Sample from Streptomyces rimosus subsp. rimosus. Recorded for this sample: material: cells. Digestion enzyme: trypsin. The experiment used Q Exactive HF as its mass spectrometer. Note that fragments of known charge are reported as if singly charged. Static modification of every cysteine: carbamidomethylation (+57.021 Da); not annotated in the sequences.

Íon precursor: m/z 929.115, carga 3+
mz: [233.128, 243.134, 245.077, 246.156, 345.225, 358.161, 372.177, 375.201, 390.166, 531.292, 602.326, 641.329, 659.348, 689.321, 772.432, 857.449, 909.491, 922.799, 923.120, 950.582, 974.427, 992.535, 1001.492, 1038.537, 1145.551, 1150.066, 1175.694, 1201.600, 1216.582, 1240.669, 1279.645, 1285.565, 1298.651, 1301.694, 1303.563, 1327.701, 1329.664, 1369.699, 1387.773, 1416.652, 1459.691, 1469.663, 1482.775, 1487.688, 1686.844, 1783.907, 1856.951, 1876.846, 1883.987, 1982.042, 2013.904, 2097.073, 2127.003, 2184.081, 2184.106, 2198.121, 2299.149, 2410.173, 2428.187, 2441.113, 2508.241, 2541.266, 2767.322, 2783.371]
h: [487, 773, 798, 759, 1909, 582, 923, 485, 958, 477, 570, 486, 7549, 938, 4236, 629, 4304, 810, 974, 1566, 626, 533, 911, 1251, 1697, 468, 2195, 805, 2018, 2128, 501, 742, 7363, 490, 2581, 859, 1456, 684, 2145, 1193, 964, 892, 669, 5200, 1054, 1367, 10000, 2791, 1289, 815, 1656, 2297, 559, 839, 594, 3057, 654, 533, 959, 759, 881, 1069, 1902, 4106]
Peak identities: y2 +AR 246.156, y3 +V 345.225, y5 +AD 531.292, y6 +A 602.326, y7 +G 659.348, y8 +L 772.432, y9 +H 909.491, y10 +E 1038.537, y11 +Y 1201.600, y12 +P 1298.651, y13 +A 1369.699, y14 +L 1482.775, y20 2184.106, y21 +D 2299.149, y21(2+) 1150.066, y22 +E 2428.187, y23 +L 2541.266, b2 +ED 245.077, b3 +L 358.161, b11 1303.563, b12 +L 1416.652, b13 +A 1487.688, b16 +PYE 1876.846, b17 +H 2013.904, b18 +L 2127.003, b22 2441.113, y22-H2O 2410.173, b11-H2O 1285.565, b13-H2O 1469.663, a13 1459.691, precursor-H2O(3+) 923.120, int LE 243.134, int PYE 390.166
Best match: EDLEDTTDRLDLAPYEHLGAADVAR
ID confidence: very strong, 99%
Molecular formula: C118H185N33O45 | Theoretical neutral mass: 2784.3202 Da | Matched intensity: 53% | Backbone bonds with an ion: 16 of 24 | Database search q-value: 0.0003 | Taxon: Streptomyces rimosus | Measured neutral mass: 2784.323 Da